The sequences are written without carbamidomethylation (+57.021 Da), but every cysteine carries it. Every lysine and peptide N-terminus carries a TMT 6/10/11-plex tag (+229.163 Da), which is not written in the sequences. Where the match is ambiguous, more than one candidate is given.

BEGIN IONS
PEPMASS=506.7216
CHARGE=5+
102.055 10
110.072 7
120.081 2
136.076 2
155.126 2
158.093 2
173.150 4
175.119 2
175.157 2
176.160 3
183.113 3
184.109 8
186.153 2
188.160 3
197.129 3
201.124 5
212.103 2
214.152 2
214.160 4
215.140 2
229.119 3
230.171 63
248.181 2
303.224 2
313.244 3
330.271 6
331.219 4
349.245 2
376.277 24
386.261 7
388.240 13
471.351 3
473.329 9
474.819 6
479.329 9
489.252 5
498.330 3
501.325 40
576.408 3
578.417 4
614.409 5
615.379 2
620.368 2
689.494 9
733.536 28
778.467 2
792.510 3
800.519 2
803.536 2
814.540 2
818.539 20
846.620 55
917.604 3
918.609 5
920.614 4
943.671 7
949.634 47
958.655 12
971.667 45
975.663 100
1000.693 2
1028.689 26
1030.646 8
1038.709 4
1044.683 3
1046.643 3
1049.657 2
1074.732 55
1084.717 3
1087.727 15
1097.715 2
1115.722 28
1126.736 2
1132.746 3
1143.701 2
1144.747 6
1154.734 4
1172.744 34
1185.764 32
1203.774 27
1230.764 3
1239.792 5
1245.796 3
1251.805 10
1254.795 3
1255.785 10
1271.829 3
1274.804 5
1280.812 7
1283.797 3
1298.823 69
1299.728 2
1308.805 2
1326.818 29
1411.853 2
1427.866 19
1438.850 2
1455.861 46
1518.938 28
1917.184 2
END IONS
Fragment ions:
E immonium: 102.055
cleaved tag: 230.171
y1+: 376.277
y2-H2O+: 471.351
y5+: 1074.732
y6-NH3+: 1172.744
a9+: 1427.866
b9-NH3+: 1438.850
b9+: 1455.861
Proposed sequence: NIVKGLEQDKEVLK
Estimated probability: 60%

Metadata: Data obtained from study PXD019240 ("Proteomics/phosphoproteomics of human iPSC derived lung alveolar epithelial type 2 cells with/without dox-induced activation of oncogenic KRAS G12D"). The biological source of the sample is Homo sapiens. The peptides come from proteins digested with trypsin. Acquisition instrument: Q Exactive HF-X. Multiply charged fragments may be listed at their singly charged m/z, since the data were charge-deconvoluted.